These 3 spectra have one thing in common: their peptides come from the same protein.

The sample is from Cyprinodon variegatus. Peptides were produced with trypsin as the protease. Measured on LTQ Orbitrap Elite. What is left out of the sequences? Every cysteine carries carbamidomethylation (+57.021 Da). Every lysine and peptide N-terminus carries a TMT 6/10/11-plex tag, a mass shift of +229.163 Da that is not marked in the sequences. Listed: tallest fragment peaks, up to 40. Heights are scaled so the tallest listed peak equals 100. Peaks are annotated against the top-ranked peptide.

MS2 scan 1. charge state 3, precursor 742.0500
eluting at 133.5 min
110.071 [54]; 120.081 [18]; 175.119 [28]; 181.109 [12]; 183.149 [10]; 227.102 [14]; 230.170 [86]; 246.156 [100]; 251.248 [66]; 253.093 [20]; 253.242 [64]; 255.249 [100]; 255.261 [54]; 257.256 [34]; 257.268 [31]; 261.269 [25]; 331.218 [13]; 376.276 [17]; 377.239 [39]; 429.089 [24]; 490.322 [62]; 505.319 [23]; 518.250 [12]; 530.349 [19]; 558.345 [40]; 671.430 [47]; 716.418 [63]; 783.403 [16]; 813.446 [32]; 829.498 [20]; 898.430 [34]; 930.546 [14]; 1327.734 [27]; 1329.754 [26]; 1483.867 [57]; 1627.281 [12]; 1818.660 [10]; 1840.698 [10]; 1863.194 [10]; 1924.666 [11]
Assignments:
376.276	y1 +K
505.319	y2 +E
783.403	y4 +YD
898.430	y5 +D
518.250	y6^2 +H
377.239	b1 +F
490.322	b2 +L
716.418	b4 +PE
829.498	b5 +I
930.546	b6 +T
110.071	immonium H
120.081	immonium F
230.170	intact tag
Proposed sequence: FLPEITMGAHDYDEK
Est. probability: 0.99

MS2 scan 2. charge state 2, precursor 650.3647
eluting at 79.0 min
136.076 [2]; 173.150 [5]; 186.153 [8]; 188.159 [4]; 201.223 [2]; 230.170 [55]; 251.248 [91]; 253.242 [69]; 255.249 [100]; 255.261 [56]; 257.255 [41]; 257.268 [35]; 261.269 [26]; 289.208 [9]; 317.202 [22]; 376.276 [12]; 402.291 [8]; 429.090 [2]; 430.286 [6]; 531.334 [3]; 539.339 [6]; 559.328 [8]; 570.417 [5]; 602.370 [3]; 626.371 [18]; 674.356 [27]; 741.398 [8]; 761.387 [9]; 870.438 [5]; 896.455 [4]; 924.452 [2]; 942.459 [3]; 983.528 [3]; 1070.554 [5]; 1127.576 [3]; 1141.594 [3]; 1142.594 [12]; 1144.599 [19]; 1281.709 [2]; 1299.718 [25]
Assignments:
376.276	y1 +K
539.339	y2 +Y
626.371	y3 +S
741.398	y4 +D
870.438	y5 +E
983.528	y6 +I
317.202	b1 +S
430.286	b2 +I
559.328	b3 +E
674.356	b4 +D
761.387	b5 +S
924.452	b6 +Y
289.208	a1
402.291	a2
531.334	a3
896.455	a6
1299.718	precursor
136.076	immonium Y
230.170	intact tag
Proposed sequence: SIEDSYK
Est. probability: 0.99

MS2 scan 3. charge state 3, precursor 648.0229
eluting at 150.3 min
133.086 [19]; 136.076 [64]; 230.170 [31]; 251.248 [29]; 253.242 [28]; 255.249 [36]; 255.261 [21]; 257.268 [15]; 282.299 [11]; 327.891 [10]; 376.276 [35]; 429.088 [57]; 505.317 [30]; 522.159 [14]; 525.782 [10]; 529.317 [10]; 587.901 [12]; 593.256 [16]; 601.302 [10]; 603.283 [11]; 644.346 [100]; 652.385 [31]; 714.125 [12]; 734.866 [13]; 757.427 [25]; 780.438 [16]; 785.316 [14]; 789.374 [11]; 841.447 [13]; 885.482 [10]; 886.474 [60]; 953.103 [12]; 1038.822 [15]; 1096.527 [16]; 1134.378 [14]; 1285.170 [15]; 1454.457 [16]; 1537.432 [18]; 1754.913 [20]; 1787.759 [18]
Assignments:
376.276	y1 +K
505.317	y2 +E
652.385	y3 +F
780.438	y4 +Q
529.317	b3 +VAE
644.346	b4 +D
757.427	b5 +I
886.474	b6 +E
136.076	immonium Y
230.170	intact tag
Proposed sequence: VAEDIEYLQFEK
Est. probability: 0.99

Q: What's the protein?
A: NADH dehydrogenase [ubiquinone] 1 alpha subcomplex subunit 10, mitochondrial (A0A3Q2E5M2).

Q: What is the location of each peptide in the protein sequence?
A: SIEDSYK (236-242), VAEDIEYLQFEK (269-280), FLPEITMGAHDYDEK (313-327).

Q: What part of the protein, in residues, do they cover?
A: Covered: 34 of 355 residues = 10%.